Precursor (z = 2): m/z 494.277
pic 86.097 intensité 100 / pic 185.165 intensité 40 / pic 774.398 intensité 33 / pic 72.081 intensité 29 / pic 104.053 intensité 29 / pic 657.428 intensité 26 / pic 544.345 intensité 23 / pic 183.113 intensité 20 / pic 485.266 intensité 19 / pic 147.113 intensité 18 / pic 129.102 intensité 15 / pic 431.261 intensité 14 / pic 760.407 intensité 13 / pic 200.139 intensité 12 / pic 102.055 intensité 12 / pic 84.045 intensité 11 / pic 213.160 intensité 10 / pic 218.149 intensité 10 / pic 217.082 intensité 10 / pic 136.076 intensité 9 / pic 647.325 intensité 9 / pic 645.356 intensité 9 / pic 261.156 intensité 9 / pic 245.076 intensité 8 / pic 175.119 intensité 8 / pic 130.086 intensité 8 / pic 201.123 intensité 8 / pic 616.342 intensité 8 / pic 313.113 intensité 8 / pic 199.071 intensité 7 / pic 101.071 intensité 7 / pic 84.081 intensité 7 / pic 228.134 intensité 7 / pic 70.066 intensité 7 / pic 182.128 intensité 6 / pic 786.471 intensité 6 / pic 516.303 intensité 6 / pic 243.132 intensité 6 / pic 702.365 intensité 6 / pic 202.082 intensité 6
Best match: GGSELLNVAK
Certainty: near certain, 99%
Competing matches: none in contention
Chemical formula: C42H74N12O15; Matched intensity: 60%; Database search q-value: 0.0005; Source protein: Fumarylacetoacetase-like C-terminal domain-containing protein (NEZAVI_LOCUS13602, A0A9P0HNI9); Observed mass: 986.539 Da; Residues whose order the peaks leave open: G1-S3, N7-V8
Matched peaks: 72.081 is immonium V; 84.045 is immonium E-H2O; 84.081 is immonium K-NH3; 86.097 is immonium L/I; 102.055 is immonium E; 129.102 is y1-H2O; 130.086 is y1-NH3; 147.113 is y1; 199.071 is int SE-H2O; 200.139 is y2-H2O; 201.123 is y2-NH3; 202.082 is b3; 217.082 is int SE; 218.149 is y2; 228.134 is int LN; 243.132 is int EL; 313.113 is b4-H2O; 431.261 is y4; 485.266 is p-H2O++; 544.345 is y5; 657.428 is y6; 786.471 is y7

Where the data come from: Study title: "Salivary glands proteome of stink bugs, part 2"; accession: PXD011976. The biological material was derived from Nezara viridula. Sample conditions: material: salivary glands; sex and stage: mature female; extract: soluble protein extract, trypsin digest. Digestion enzyme: trypsin. Acquisition instrument: Q Exactive Plus.